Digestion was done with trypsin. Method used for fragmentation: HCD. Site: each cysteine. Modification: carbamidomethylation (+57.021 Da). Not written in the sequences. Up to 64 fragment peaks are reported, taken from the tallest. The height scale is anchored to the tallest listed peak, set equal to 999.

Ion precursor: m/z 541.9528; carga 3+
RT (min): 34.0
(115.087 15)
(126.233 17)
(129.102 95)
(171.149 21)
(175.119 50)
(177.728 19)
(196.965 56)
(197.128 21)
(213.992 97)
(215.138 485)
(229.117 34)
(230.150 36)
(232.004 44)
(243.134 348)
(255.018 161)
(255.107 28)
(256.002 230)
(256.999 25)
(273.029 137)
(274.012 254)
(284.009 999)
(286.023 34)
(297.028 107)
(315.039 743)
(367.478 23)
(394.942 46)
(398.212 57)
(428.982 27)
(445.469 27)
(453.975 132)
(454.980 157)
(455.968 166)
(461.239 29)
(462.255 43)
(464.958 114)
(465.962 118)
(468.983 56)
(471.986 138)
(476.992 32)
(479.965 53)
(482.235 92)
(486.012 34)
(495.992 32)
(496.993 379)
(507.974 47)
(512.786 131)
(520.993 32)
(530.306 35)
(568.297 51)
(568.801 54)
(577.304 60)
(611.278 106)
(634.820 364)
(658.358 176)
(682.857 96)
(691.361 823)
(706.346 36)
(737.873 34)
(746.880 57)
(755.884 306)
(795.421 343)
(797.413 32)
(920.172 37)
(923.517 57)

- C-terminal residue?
  R, that is, arginine.

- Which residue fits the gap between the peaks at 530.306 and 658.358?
  It works out to 128.052, which fits glutamine (Q) (residue mass 128.059).

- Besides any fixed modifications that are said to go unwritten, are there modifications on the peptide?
  No, none to report.

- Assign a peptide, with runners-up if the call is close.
  LELDETKHQNQLR (0.99)

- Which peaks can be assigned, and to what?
  175.12  y1
530.31  y4
658.36  y5
795.42  y6
398.21  y6 2+
923.52  y7
512.79  y8 2+
577.30  y9 2+
634.82  y10 2+
691.36  y11 2+
755.88  y12 2+
243.13  b2
568.30  y9-H2O 2+
746.88  y12-H2O 2+
215.14  a2
229.12  internal LD
230.15  internal TK
568.80  y9-H2O 2+ M+1